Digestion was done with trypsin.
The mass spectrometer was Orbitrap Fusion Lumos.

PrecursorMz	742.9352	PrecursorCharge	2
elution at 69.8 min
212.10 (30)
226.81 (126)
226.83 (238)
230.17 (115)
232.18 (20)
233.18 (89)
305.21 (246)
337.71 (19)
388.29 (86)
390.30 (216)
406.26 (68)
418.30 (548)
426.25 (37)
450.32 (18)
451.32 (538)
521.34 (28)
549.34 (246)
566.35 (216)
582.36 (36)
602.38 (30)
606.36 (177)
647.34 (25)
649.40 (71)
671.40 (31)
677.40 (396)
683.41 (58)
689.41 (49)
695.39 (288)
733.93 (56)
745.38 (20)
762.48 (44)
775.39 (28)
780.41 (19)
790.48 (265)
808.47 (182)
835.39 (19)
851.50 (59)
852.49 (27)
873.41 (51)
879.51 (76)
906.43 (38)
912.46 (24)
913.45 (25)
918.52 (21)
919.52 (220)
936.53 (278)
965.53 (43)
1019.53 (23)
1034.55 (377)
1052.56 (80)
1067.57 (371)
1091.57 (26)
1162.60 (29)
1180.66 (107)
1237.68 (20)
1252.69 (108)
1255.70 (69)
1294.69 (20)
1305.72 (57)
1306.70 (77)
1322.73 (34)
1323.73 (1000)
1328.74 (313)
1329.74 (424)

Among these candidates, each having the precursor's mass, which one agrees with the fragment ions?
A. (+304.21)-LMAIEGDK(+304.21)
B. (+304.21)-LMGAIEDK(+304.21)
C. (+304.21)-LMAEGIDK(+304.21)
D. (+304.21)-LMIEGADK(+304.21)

Answer: B
Series b and y, matched ions: 8 for A, 14 for B, 8 for C and 8 for D.

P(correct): 99%
Ions assigned: b1 (418.30), y1 (451.32), b4 (677.40), b7 (1034.55), y7 (1067.57), y3 (695.39), y6 (936.53), b5 (790.48), b2 (549.34), tag ion (305.21), b6 (919.52), a1 (390.30), y2 (566.35), y4 (808.47), b3 (606.36), y5 (879.51), a4 (649.40), precursor-H2O(2+) (733.93), a5 (762.48), a2 (521.34), y6-H2O (918.52)
Likely co-fragmented peptide: (+304.21)-TPVSFEPTPNPATMK(+304.21) (3+), giving y2 (582.36), b3 (602.38), y3 (683.41), b4 (689.41), y5 (851.50)